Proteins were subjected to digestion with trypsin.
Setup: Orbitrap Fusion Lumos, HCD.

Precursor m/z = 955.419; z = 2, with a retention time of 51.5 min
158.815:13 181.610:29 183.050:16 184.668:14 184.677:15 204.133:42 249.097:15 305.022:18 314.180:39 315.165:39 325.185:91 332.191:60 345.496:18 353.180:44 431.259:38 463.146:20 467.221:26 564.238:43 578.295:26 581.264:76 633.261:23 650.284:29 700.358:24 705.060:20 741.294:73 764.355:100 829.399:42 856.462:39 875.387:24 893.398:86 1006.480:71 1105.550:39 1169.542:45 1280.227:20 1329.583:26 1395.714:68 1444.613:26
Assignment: (-18.01)-EAGINNC(+57.02)YLEGEM(+15.99)VQGK
Estimated confidence: 0.75
Observed mass: 1908.823 Da
Peak annotations: y7 (764.355), a4 (325.185), y8 (893.398), b6 (581.264), b7 (741.294), y9 (1006.480), y3 (332.191), y10 (1169.542), b4 (353.180), b6-NH3 (564.238), y2 (204.133), y8-CH4SO (829.399), y3-NH3 (315.165), y10-CH4SO (1105.550), y3-H2O (314.180), y4 (431.259), y5 (578.295), b5 (467.221), y11 (1329.583), y8-H2O (875.387), y7-CH4SO (700.358), internal EGEM(+15.99) (463.146)